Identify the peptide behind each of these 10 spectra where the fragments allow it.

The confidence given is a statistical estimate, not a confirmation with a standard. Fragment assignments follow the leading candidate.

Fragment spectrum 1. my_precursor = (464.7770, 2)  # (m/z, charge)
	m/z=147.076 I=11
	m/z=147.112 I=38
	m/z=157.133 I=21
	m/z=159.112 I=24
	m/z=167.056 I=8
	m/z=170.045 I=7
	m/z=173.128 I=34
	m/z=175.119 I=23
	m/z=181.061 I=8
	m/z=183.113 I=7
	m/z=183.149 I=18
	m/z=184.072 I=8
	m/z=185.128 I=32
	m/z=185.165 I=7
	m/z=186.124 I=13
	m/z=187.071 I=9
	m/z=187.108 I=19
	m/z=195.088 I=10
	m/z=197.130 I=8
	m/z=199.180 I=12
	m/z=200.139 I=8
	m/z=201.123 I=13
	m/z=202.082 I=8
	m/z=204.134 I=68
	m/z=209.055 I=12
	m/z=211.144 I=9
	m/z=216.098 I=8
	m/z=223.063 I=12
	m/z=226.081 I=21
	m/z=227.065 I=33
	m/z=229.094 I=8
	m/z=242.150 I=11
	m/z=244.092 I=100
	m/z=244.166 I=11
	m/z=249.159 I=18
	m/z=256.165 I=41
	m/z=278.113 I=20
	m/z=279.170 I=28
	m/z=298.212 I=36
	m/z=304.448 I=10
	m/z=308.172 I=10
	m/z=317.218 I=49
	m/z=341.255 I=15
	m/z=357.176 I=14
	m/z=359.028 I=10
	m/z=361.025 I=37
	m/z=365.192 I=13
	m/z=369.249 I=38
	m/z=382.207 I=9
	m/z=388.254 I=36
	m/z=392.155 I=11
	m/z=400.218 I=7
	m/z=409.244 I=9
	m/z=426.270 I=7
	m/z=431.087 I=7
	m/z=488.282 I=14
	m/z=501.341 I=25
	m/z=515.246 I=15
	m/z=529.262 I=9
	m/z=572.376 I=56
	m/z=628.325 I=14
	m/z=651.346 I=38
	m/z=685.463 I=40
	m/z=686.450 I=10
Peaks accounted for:
* 147.112 = y1
* 186.124 = y2-H2O
* 187.108 = y2-NH3
* 204.134 = y2
* 216.098 = a2
* 226.081 = b2-H2O
* 227.065 = b2-NH3
* 242.150 = int. AIG
* 244.092 = b2
* 256.165 = int. ALA
* 298.212 = int. LAL
* 317.218 = y3
* 357.176 = b3
* 369.249 = int. LALA
* 388.254 = y4
* 426.270 = int. QLAL
* 501.341 = y5
* 572.376 = y6
* 685.463 = y7
Proposed peptides:
- DQLALAIGK, 99%
Precursor mass error: +0.6 ppm
From protein: Elongation factor Ts, mitochondrial (TSFM, P43897)
Order not shown by the fragments: D1-Q2

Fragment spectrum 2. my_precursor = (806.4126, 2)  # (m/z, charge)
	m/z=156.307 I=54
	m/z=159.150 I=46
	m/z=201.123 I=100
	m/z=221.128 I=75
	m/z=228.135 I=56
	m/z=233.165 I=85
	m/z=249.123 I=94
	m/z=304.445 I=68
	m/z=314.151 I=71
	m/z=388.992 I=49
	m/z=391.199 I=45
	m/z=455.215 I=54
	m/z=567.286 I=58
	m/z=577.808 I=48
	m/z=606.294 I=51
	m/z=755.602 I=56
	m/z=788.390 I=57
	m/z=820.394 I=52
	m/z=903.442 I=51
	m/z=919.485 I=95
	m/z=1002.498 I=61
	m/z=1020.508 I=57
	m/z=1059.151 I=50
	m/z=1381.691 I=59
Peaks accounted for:
* 314.151 = b4
* 567.286 = b13-H2O++
* 903.442 = y10
Proposed peptides:
- AGQGGLPKADAQGASGAR, 60%

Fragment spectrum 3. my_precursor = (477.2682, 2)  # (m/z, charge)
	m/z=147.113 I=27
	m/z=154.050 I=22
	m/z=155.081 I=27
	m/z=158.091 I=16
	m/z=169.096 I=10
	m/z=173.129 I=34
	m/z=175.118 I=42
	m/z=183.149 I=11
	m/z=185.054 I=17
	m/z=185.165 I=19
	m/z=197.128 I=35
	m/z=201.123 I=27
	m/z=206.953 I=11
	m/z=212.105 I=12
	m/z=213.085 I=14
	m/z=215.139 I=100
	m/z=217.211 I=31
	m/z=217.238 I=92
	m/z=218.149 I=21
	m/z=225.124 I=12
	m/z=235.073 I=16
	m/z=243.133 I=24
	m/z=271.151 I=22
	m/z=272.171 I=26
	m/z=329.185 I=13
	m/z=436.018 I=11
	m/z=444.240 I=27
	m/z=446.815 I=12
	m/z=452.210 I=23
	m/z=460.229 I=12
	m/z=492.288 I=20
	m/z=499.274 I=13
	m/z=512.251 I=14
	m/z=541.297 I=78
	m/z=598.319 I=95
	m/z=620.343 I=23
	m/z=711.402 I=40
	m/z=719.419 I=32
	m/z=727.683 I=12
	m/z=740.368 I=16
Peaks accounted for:
* 147.113 = y1
* 155.081 = int. GP
* 201.123 = y2-NH3
* 215.139 = a2
* 218.149 = y2
* 225.124 = b2-H2O
* 243.133 = b2
* 271.151 = y5++
* 329.185 = y3-H2O
* 444.240 = y4
* 541.297 = y5
* 598.319 = y6
* 711.402 = y7
Proposed peptides:
- ELLGPPEAK, 99%
Precursor mass error: -1.2 ppm
From protein: Kinesin-like protein KIF22 (KIF22, Q14807)
Order not shown by the fragments: E1-L2, P6-E7

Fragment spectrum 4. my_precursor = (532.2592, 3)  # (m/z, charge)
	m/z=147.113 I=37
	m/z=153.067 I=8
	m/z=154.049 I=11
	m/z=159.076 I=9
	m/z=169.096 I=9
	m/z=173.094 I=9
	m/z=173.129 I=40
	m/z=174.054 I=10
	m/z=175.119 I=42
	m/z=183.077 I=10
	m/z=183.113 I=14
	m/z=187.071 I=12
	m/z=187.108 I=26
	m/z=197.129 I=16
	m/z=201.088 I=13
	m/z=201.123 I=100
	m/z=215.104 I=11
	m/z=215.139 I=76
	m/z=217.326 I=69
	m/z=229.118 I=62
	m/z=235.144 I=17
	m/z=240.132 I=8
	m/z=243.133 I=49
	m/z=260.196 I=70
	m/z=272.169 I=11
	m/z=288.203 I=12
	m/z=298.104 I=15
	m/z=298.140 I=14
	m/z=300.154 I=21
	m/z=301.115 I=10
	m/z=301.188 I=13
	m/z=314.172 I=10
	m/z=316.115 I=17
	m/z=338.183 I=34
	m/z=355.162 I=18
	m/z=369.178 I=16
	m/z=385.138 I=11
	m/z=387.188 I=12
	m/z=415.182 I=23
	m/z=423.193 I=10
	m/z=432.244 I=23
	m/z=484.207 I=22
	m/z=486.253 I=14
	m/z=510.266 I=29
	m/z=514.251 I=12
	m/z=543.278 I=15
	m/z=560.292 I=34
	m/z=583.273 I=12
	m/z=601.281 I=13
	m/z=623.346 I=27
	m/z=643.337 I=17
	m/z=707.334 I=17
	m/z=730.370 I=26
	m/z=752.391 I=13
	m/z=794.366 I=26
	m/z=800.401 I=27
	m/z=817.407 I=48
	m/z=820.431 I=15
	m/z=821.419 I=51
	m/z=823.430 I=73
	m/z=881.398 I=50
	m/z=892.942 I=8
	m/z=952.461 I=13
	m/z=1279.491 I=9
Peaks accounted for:
* 147.113 = y1
* 201.123 = a2
* 229.118 = b2
* 260.196 = y2
* 298.104 = int. EAD-H2O
* 300.154 = b3
* 301.115 = int. QGD
* 316.115 = int. EAD
* 387.188 = a4
* 415.182 = b4
* 432.244 = y4
* 486.253 = a5
* 514.251 = b5
* 543.278 = y5-NH3
* 583.273 = b6-H2O
* 601.281 = b6
* 643.337 = y6-CH4SO
* 707.334 = y6
* 730.370 = y7-CH4SO
* 794.366 = y7
* 817.407 = y8-CH4SO
* 881.398 = y8
Proposed peptides:
- VEADVSLSSM[Oxidation]QGDLK, 99%
Precursor mass error: +0.1 ppm
From protein: Protein AHNAK2 (AHNAK2, Q8IVF2)
Order not shown by the fragments: V1-E2, M10-Q11, G12-D13

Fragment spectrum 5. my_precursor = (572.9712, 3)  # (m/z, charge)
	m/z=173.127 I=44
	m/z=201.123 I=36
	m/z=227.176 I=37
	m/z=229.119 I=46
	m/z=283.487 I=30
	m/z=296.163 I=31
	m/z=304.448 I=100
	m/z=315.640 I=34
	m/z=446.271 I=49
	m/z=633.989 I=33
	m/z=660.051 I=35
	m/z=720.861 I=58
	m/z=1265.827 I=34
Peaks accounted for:
* 201.123 = a2
* 229.119 = b2
* 446.271 = y4
Proposed peptides:
- VEVATFLGEPPMASLR, 60%

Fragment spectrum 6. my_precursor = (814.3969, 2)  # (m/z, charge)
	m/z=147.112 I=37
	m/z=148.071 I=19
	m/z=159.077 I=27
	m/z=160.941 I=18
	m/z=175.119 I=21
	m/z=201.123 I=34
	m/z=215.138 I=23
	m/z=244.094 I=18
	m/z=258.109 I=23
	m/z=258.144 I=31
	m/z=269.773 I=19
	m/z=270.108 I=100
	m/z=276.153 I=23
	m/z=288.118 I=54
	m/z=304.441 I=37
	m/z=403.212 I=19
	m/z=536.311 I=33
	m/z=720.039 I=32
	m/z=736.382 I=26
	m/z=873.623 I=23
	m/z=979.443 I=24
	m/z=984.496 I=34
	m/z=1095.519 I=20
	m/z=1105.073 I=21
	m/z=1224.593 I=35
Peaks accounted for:
* 147.112 = y1
* 159.077 = b2
* 258.109 = int. QE
* 258.144 = y2-H2O
* 270.108 = b3-H2O
* 276.153 = y2
* 288.118 = b3
* 536.311 = y4
* 736.382 = y6
* 984.496 = y8
* 1095.519 = y9-H2O
* 1224.593 = y10-NH3
Proposed peptides:
- ASEVQEFTAEFLEK, 99%
Precursor mass error: +0.9 ppm
From protein: SHC SH2 domain-binding protein 1 (SHCBP1, Q8NEM2)
Order not shown by the fragments: A1-S2, V4-E6, F7-T8, A9-E10, F11-L12

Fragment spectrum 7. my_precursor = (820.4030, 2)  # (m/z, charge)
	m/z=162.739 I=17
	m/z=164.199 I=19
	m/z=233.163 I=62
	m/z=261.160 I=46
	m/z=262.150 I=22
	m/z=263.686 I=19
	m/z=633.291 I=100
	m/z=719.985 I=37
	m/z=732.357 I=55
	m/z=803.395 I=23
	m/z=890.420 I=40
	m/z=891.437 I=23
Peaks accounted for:
* 261.160 = y2
* 732.357 = y6-NH3
* 891.437 = b8
Proposed peptides:
- TWGKSTETM[Oxidation]EVINK, 60%

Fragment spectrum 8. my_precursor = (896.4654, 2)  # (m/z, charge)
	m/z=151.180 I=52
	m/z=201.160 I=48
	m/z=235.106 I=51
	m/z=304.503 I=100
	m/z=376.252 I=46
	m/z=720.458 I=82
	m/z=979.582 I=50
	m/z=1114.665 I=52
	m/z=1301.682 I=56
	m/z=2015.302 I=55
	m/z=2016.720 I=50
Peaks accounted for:
* 235.106 = b2
* 1114.665 = y10
Proposed peptides:
- YAEAENTIDQLRLGAK, 60%

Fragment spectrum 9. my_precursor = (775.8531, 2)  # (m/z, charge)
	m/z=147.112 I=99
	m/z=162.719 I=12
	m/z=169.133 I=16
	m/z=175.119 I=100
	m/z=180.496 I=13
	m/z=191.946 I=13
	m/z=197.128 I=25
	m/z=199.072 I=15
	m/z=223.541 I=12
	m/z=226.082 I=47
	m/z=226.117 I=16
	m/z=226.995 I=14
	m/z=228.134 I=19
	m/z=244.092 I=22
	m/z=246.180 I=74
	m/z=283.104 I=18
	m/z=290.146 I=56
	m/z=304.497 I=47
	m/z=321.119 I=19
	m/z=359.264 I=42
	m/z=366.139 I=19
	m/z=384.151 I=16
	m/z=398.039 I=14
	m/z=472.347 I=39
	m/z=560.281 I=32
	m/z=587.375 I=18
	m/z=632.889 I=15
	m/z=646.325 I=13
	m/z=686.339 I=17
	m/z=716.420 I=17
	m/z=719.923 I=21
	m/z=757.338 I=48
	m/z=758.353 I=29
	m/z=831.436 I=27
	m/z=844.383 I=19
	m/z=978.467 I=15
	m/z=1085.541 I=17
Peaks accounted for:
* 147.112 = y1
* 226.082 = b2-H2O
* 244.092 = b2
* 246.180 = y2
* 283.104 = b3-H2O
* 359.264 = y3
* 384.151 = b4-H2O
* 472.347 = y4
* 587.375 = y5
* 716.420 = y6
* 831.436 = y7
* 1085.541 = y10-CH4SO
Proposed peptides:
- ENGTGNM[Oxidation]DEDLLVK, 99%
Precursor mass error: -0.9 ppm
From protein: Condensin-2 complex subunit D3 (NCAPD3, P42695)
Order not shown by the fragments: E1-N2, G3-M7

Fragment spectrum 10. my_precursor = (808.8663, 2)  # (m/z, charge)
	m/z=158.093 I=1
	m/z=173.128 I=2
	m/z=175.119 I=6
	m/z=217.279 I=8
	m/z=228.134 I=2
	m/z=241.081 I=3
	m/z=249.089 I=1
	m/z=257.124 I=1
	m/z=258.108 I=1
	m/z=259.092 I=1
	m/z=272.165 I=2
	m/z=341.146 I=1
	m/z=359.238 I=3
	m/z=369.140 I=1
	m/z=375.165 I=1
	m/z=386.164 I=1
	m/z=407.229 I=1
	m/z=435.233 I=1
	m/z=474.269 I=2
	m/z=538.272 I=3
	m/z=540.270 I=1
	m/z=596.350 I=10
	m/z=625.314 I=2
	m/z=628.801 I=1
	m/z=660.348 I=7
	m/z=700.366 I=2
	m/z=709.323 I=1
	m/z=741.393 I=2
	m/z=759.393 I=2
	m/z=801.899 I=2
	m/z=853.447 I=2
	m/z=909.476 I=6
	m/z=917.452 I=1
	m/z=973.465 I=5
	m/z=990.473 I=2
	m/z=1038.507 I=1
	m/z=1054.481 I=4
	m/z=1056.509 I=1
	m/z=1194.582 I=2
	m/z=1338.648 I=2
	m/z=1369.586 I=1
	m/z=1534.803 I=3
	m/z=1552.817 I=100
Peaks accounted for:
* 158.093 = y1-NH3
* 175.119 = y1
* 257.124 = b3
* 369.140 = b4-NH3
* 386.164 = b4
* 435.233 = y3
* 596.350 = y5-CH4SO
* 660.348 = y5
* 909.476 = y8-CH4SO
* 973.465 = y8
Proposed peptides:
- GAQEEEPTDPQLM[Oxidation]R, 90%
Precursor mass error: +2.0 ppm
From protein: Pre-B-cell leukemia transcription factor 1 (PBX1, P40424)
Order not shown by the fragments: G1-Q3, P7-D9, P10-Q11, L12-M13

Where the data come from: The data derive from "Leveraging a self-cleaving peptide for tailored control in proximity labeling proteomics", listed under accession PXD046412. Material from Homo sapiens was analysed. The study tests a T2A self-cleaving peptide and a non-cleavable mutant as matched controls for TurboID proximity labeling, so that the protein of interest is present in both experimental and control setups. It is applied to find interactors of the glucocorticoid receptor and the SARS-CoV-2 nucleocapsid and NSP7 proteins in doxycycline-inducible human cells. Enzymatic digestion was performed using trypsin. Measurements were performed with Q Exactive HF as the instrument. The software merged each recognised isotope cluster into one peak at charge 1.